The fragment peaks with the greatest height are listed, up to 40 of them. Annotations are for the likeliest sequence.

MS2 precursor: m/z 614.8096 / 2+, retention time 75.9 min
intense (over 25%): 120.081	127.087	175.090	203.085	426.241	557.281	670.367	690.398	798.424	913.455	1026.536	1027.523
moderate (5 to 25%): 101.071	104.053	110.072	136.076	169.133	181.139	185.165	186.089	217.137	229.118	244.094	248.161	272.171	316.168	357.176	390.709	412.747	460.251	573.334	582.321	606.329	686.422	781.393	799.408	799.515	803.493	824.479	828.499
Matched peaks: 101.071 immonium Q; 104.053 immonium M; 175.090 a2; 181.139 y1; 203.085 b2; 229.118 int(LD); 244.094 int(DQ); 316.168 b3; 357.176 int(LDQ); 390.709 y7-H2O(2+); 426.241 y4; 557.281 y5; 670.367 y6; 781.393 y7-NH3; 798.424 y7; 913.455 y8; 1026.536 y9
Proposed peptide: AMLDQLMGTSR[Label:13C(6)]
Estimated probability: 99%
Modified residues: a heavy SILAC label on R11
Calculated monoisotopic mass: 1227.6047 Da
Precursor error: -0.0 ppm
Matched intensity: 66%
Backbone bonds with an ion: 7 of 10
From protein: Putative RNA-binding protein Luc7-like 2 (LUC7L2, Q9Y383)
Protein positions: 9-19
Precursor neutral mass: 1227.605 Da

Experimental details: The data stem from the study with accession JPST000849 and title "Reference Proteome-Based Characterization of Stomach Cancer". Sampled organism(s): Homo sapiens. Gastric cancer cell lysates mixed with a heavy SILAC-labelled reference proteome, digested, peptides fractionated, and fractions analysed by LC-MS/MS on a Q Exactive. Proteins were subjected to digestion with trypsin. The spectra come from Q Exactive, and fragmentation was by HCD.